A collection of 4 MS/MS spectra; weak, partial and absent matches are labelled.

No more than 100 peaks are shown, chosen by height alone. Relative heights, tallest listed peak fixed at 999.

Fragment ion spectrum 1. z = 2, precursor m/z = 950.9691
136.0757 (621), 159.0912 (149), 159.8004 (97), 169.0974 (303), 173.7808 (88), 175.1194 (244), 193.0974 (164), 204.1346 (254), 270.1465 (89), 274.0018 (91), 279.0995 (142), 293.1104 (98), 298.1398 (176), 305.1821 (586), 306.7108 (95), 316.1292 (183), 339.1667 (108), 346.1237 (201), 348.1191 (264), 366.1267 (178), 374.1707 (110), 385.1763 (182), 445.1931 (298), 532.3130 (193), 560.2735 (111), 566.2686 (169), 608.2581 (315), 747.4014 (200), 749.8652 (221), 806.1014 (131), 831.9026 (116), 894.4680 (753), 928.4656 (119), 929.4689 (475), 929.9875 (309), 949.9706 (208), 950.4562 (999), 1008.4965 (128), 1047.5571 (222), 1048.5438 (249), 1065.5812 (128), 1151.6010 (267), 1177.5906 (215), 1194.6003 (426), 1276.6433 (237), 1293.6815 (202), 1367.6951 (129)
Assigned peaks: 136.0757 is Imm-Y | 169.0974 is b2-H2O | 204.1346 is y2 | 298.1398 is b3-H2O | 305.1821 is y3 | 346.1237 is int SEE | 445.1931 is b4 | 532.3130 is y6 | 608.2581 is b5 | 747.4014 is y8 | 894.4680 is y9 | 1047.5571 is y10-H2O | 1048.5438 is y10-NH3 | 1177.5906 is y11-NH3 | 1293.6815 is y12
Matches:
#1 VSEEYVEK[Carbamyl]FTNGAVTGK (very likely)
Modified residues: carbamylation on K8 | Explained intensity: 43% | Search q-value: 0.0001 | Source protein: ATP synthase subunit alpha (atpA, Q9HT18) | Protein positions: 305-321

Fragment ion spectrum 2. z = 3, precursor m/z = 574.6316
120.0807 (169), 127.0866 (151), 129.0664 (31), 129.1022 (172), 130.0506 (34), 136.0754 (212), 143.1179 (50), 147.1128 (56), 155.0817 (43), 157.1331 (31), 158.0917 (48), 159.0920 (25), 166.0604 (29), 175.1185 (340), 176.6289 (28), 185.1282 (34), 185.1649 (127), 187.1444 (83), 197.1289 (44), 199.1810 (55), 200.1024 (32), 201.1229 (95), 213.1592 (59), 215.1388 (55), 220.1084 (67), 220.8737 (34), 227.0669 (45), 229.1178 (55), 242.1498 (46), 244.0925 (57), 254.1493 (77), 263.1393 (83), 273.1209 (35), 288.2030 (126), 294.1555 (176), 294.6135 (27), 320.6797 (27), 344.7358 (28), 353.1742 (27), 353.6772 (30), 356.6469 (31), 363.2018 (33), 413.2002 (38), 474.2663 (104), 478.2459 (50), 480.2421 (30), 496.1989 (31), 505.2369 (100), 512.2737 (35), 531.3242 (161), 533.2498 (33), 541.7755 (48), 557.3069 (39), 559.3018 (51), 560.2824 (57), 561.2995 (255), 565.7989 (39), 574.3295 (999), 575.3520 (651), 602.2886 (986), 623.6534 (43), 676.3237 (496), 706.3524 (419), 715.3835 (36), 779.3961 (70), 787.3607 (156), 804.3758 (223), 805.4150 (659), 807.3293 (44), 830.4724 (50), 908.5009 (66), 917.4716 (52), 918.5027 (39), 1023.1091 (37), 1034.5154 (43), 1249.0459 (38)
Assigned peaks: 129.1022 is a1 | 158.0917 is y1-NH3 | 175.1185 is y1 | 185.1649 is int VI-CO | 201.1229 is int VE-CO | 213.1592 is int VI | 229.1178 is int VE | 242.1498 is int IQ | 244.0925 is int QD | 288.2030 is y2 | 294.1555 is b2 | 353.6772 is b6++ | 413.2002 is int PSVE | 474.2663 is y4 | 478.2459 is b4 | 512.2737 is int PSVEV | 559.3018 is b5-H2O | 561.2995 is y5 | 676.3237 is y6 | 706.3524 is b6 | 787.3607 is y7-NH3 | 804.3758 is y7 | 805.4150 is b7 | 917.4716 is y8 | 918.5027 is b8
Matches:
#1 [Carbamidomethyl]-VHPSVEVIQDSGELR (toss-up)
#2 VH[Carbamidomethyl]PSVEVIQDSGELR (long shot)
Positional isomers that this scan does not fully resolve.

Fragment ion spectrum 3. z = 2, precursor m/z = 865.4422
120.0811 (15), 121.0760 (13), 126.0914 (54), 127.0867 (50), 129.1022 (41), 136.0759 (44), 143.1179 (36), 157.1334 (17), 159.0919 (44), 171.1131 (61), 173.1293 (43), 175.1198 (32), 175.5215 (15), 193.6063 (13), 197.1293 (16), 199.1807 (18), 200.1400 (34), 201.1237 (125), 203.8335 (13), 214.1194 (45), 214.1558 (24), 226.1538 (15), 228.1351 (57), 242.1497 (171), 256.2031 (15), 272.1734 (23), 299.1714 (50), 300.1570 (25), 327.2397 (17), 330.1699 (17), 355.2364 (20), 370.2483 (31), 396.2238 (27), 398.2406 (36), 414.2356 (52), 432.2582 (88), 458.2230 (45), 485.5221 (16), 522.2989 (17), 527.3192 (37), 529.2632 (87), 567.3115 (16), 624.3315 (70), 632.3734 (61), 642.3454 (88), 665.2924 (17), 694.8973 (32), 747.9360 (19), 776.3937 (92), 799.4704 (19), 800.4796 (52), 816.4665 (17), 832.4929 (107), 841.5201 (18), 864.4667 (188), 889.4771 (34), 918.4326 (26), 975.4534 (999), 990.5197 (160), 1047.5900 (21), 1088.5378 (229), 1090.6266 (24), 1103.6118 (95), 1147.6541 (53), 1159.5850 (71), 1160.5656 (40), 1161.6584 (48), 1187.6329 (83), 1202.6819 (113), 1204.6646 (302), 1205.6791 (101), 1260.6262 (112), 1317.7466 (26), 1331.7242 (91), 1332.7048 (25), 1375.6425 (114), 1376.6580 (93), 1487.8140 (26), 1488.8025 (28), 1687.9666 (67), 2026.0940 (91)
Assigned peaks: 120.0811 is Imm-F | 143.1179 is a2 | 171.1131 is b2 | 175.1198 is y1 | 214.1558 is a3 | 242.1497 is b3 | 272.1734 is y2 | 300.1570 is int AID | 327.2397 is a4 | 355.2364 is b4 | 624.3315 is b7-H2O | 642.3454 is b7 | 975.4534 is y8 | 1088.5378 is y9 | 1159.5850 is y10 | 1260.6262 is y11 | 1375.6425 is y12
Matches:
#1 GLAIDTALPSGE[Carbamidomethyl]EFPR (long shot)
#2 GLAIDTALPSGEE[Carbamidomethyl]FPR (long shot)
Positional isomers that this scan does not fully resolve.

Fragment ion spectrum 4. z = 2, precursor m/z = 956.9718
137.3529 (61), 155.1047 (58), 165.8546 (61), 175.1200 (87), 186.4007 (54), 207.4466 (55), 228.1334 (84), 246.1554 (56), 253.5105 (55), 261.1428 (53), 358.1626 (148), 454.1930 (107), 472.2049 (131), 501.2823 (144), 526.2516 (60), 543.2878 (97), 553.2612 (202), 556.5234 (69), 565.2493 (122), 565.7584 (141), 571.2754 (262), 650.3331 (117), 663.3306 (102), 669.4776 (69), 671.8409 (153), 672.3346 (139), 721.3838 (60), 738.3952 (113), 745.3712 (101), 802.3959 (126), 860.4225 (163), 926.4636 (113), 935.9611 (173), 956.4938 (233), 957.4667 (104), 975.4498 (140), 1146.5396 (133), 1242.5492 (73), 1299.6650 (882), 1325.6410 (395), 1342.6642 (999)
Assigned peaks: 175.1200 is y1 | 228.1334 is int LN | 246.1554 is y2 | 358.1626 is b3 | 454.1930 is b4-H2O | 472.2049 is b4 | 553.2612 is b5-H2O | 571.2754 is b5 | 663.3306 is y12-NH3++ | 671.8409 is y12++ | 721.3838 is y13++ | 860.4225 is y8 | 975.4498 is y9 | 1146.5396 is y10 | 1325.6410 is y12-NH3 | 1342.6642 is y12
Matches:
#1 EDLNVPVK[Carbamyl]DGQVQSDAR (very likely)
Modified residues: carbamylation on K8 | Explained intensity: 50% | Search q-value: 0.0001 | Source protein: Phosphoglycerate kinase (pgk, Q9I5Y4) | Protein positions: 20-36

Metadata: The sample was obtained from Pseudomonas aeruginosa BWHPSA046. Cleaved with trypsin. Mass spectrometer: Q Exactive Plus. The peak lists were processed by MaxQuant, which moves fragments of known charge to their 1+ m/z.